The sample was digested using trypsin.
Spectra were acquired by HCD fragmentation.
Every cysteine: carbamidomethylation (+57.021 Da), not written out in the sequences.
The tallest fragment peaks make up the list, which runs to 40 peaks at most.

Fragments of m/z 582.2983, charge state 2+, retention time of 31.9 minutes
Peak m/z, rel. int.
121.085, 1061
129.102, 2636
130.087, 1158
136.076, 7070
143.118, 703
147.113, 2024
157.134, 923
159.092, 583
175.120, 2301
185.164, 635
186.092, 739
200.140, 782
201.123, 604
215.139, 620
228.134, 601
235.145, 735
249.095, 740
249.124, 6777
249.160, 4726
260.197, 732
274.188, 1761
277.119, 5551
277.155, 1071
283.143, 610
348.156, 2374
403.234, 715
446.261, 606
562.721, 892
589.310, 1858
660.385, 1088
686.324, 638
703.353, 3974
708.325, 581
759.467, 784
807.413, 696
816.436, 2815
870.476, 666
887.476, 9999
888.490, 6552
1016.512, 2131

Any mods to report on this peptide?
Modifications to report: none.

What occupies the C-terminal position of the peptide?
Arginine, written R.

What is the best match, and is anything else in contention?
FEALNWEVR
Match probability: 0.99

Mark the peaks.
887.48 [y7], 249.12 [a2], 277.12 [b2], 703.35 [y5], 816.44 [y6], 348.16 [b3], 175.12 [y1], 1016.51 [y8], 589.31 [y4], 274.19 [y2], 200.14 [int(LN-CO)], 403.23 [y3], 686.32 [y5-NH3], 228.13 [int(LN)], 159.09 [immonium W]